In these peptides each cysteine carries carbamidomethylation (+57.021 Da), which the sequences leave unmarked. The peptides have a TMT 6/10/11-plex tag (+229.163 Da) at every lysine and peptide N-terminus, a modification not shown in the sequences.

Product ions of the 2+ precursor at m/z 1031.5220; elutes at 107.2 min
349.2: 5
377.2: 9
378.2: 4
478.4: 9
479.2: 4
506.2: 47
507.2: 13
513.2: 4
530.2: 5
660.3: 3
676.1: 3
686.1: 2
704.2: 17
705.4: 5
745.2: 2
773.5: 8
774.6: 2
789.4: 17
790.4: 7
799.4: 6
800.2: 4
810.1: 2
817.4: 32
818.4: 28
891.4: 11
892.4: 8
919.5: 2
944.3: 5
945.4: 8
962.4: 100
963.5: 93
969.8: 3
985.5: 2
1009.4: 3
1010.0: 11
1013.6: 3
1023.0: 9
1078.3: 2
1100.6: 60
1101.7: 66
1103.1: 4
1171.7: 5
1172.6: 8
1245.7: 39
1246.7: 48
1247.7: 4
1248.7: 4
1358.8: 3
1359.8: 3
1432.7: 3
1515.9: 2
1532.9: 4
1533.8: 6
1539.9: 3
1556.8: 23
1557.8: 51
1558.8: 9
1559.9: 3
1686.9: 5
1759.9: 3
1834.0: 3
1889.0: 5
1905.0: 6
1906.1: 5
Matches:
* FEPTIPADAPYTPEER | 0.99
PTMs: only the fixed ones
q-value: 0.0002
Precursor neutral mass: 2061.029 Da
Peak assignments: y4 = 530.2, y7 = 891.4, y8 = 962.4, y11 = 1245.7, y14 = 1556.8, b1 = 377.2, b2 = 506.2, b4 = 704.2, b5 = 817.4, b7 = 985.5, b8 = 1100.6, b9 = 1171.7, b12 = 1532.9, y4-NH3 = 513.2, y8-H2O = 944.3, y8-NH3 = 945.4, b5-H2O = 799.4, a1 = 349.2, a2 = 478.4, a5 = 789.4, b2 isotope = 507.2, b4 isotope = 705.4, y7 isotope = 892.4

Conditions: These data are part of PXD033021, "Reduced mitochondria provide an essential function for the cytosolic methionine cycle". The biological source of the sample is Paratrimastix pyriformis. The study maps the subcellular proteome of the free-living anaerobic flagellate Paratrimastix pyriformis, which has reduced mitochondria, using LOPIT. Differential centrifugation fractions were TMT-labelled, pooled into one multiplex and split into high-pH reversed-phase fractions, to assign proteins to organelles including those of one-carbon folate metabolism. Recorded for this sample: material: cells; tmt channels: differential centrifugation subcellular fractions (LOPIT). For digestion, trypsin was used. Fragmentation by CID; spectra measured on Orbitrap Fusion. The fragment scans are low resolution (about ±0.5 m/z).